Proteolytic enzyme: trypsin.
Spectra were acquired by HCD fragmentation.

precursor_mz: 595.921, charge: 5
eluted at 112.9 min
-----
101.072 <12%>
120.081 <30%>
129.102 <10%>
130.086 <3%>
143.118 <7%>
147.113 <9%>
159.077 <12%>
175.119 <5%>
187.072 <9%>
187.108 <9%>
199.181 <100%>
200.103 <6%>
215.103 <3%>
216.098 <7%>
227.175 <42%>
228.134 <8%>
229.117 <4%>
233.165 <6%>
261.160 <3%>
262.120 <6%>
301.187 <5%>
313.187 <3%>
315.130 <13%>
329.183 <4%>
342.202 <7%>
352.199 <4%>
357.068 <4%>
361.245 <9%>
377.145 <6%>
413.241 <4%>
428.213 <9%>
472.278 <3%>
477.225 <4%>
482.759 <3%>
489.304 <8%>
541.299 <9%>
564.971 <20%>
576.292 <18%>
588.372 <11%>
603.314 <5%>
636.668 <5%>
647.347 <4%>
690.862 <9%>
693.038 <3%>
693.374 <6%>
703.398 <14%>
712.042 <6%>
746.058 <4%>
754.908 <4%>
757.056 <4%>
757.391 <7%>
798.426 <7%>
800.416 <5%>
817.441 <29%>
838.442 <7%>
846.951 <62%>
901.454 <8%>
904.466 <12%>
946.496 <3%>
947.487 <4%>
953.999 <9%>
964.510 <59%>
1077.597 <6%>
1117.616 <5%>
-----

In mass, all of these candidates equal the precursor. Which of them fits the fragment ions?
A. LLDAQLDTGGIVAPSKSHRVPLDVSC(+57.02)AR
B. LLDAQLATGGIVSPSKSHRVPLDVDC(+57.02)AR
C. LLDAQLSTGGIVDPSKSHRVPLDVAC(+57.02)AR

Best fit: C
Matching the b and y ions to the spectrum gives 5 for A, 5 for B and 18 for C.

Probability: 99%
Interpreted peaks:
101.072  Q immonium
159.077  internal TG
175.119  y1+
187.072  internal DA
187.108  internal VD-CO
199.181  a2+
200.103  internal AQ
215.103  internal VD
216.098  internal TGG
227.175  b2+
228.134  internal GGI
229.117  internal LD
313.187  internal AQL
315.130  internal DAQ
329.183  internal QLS
342.202  b3+
413.241  b4+
428.213  internal LDAQ
477.225  y4+
541.299  b5+
564.971  y15+++
576.292  y5+
603.314  y16+++
647.347  y11++
690.862  y12++
693.038  y19+++
693.374  y19+++ isotope
712.042  y20+++
754.908  y13++
838.442  y15-NH3++
846.951  y15++
901.454  y8+
904.466  y16++
953.999  y17++
1077.597  b21-H2O++
Probably mixed in: LLFNDVQTLK, 2+, precursor 595.84. Ions: y1+ 147.113, y3+ 361.245, y4+ 489.304, y5+ 588.372, y6+ 703.398, y7+ 817.441, y8+ 964.510